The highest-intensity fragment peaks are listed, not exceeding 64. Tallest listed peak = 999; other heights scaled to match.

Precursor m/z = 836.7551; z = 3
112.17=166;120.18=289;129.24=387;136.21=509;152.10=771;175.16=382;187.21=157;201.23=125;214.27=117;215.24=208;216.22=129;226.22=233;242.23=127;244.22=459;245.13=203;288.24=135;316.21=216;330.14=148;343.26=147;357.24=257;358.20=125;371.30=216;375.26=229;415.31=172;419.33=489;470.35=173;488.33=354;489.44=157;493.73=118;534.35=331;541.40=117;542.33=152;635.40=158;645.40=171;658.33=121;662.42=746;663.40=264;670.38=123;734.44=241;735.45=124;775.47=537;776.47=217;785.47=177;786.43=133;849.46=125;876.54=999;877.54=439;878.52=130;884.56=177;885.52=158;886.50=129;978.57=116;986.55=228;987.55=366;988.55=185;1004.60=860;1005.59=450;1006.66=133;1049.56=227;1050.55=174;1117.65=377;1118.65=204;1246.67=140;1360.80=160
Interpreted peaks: {"175.16": "y1 +R", "288.24": "y2 +L", "419.33": "y3 +M", "534.35": "y4 +D", "662.42": "y5 +Q", "775.47": "y6 +I", "876.54": "y7 +T", "1004.60": "y8 +Q", "1117.65": "y9 +L", "1246.67": "y10 +E", "1360.80": "y11 +N", "375.26": "b3 +MDK", "488.33": "b4 +I", "635.40": "b5 +F", "734.44": "b6 +V", "849.46": "b7 +D", "978.57": "b8 +E", "1049.56": "b9 +A", "645.40": "y5-NH3", "986.55": "y8-H2O", "357.24": "b3-H2O", "470.35": "b4-H2O", "987.55": "y8-NH3 or b17(2+)", "120.18": "imm(F)", "489.44": "b4+i", "663.40": "y5+i", "735.45": "b6+i", "776.47": "y6+i", "877.54": "y7+i", "1005.59": "y8+i", "1050.55": "b9+i", "1118.65": "y9+i"}
Possible identities:
#1 MDKIFVDEAVNELQTIQDMLR [high]
PTMs: none
Molecular formula: C108H178N28O36S2
Theoretical neutral mass: 2507.2400 Da
Explained intensity: 61%
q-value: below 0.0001

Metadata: The sample derives from Escherichia coli. Recorded for this sample: material: cell pellet; medium: Mueller-Hinton II broth; time: overnight culture. The protease used was trypsin. The measurements used Orbitrap Fusion Lumos as the mass spectrometer and HCD for fragmentation. MS2 resolution: low (0.5 m/z tolerance).